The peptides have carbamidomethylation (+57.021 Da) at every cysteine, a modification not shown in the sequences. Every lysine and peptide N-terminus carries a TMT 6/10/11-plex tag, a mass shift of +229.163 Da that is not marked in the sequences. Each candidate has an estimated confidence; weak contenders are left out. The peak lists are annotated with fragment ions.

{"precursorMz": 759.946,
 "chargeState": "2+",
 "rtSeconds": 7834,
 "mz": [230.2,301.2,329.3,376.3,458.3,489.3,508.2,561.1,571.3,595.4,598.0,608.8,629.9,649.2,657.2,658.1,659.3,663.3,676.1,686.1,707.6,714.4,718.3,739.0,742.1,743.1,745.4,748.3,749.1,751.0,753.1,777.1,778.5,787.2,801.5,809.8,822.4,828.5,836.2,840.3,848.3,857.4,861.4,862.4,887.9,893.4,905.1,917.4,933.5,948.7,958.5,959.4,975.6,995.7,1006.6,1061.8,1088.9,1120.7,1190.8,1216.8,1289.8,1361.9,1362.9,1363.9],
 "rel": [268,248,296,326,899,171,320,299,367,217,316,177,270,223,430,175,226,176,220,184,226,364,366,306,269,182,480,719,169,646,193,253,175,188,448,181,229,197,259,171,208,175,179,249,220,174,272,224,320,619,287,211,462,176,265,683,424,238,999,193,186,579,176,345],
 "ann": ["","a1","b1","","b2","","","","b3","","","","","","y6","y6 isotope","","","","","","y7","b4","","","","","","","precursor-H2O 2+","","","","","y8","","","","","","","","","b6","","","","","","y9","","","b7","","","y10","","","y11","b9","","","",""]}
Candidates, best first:
1. VELFSGIIQGAR, firm
Explained intensity: 38%; Bond coverage: 8 of 11; Neutral mass: 1517.877 Da; Order not fixed by the main ion series: I8-Q9, G10-R12

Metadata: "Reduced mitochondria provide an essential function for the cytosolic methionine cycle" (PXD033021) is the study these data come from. Sampled organism(s): Paratrimastix pyriformis. Sample conditions: material: cells; tmt channels: differential centrifugation subcellular fractions (LOPIT). Protease for the digest: trypsin. MS instrument: Orbitrap Fusion | fragmentation: CID. Fragment masses are of low resolution, good to about 0.5 m/z.